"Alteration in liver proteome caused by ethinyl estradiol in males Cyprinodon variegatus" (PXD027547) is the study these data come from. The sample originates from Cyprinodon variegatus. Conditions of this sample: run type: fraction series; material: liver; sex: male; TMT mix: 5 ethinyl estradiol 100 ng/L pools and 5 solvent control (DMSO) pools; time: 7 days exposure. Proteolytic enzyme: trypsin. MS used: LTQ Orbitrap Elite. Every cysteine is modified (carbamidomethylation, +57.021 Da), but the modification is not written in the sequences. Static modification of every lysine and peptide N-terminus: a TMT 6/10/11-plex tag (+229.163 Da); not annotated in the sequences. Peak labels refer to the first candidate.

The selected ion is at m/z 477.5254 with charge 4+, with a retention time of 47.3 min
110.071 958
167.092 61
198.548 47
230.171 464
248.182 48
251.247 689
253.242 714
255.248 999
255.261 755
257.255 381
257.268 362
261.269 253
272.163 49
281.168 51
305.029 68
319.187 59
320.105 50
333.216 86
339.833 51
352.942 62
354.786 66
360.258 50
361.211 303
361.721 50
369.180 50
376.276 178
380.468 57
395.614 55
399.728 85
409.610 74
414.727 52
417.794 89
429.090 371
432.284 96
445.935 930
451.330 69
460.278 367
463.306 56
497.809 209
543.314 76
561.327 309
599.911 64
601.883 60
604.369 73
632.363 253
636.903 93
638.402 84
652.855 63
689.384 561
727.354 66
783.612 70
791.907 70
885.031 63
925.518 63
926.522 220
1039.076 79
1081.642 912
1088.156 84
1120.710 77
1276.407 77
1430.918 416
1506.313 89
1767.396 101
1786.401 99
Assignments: {"imm. H": 110.07, "cleaved tag": 230.17, "int(VTA)": 272.16, "a1": 333.22, "b1": 361.21, "y1": 376.28, "y3^2+": 417.79, "a2": 432.28, "b2": 460.28, "y4^2+": 497.81, "b3-H2O": 543.31, "b3": 561.33, "a4": 604.37, "b4": 632.36, "b5": 689.38, "y5": 1081.64}
Putative peptide: MVTAGHSCTKK (confident, 99%)
Modified residues: only the fixed ones; Elemental formula: C73[13C]12H146N19[15N]3O22S2; Share of listed intensity explained: 37%; Bonds covered: 9 of 10; Observed mass: 1906.072 Da; Order not shown by the fragments: T9-K10